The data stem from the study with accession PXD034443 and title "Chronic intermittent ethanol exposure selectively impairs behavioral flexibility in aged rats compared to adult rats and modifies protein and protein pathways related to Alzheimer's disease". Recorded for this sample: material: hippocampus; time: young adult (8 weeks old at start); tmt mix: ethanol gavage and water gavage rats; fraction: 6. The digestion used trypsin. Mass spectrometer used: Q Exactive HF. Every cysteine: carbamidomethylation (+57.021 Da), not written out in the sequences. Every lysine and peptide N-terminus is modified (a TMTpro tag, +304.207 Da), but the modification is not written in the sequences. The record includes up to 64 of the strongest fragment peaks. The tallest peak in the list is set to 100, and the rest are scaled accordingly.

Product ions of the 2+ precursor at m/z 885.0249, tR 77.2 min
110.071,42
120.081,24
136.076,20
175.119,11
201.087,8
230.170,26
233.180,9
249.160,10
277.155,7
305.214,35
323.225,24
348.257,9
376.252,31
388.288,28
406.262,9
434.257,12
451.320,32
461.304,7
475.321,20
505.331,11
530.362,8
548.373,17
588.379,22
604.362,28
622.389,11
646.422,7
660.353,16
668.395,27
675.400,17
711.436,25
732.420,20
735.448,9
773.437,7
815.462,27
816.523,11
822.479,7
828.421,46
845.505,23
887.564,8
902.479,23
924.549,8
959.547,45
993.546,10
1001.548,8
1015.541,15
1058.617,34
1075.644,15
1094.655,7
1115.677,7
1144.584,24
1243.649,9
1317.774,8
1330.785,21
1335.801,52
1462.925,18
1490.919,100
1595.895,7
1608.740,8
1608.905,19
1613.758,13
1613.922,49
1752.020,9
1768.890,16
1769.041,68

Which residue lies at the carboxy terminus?
Residue: tyrosine (Y).

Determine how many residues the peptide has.
The peptide has 11 residues.

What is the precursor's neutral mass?
That works out to 1768.035 Da: (m/z − 1.00728) × 2.

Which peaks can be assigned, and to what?
  711.436 y(3)
  924.549 y(5)
  1094.655 y(7)
  376.252 b(1)
  475.321 b(2)
  604.362 b(3)
  675.400 b(4)
  732.420 b(5)
  845.505 b(6)
  959.547 b(7)
  1058.617 b(8)
  1490.919 b(9)
  348.257 a(1)
  1462.925 a(9)
  1769.041 prec
  646.422 int(NVK)
  136.076 Imm-Y
  305.214 intact tag

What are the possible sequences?
AVEAGLNVKPY
Match confidence: very strong, 99%

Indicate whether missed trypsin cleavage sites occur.
Count: 0.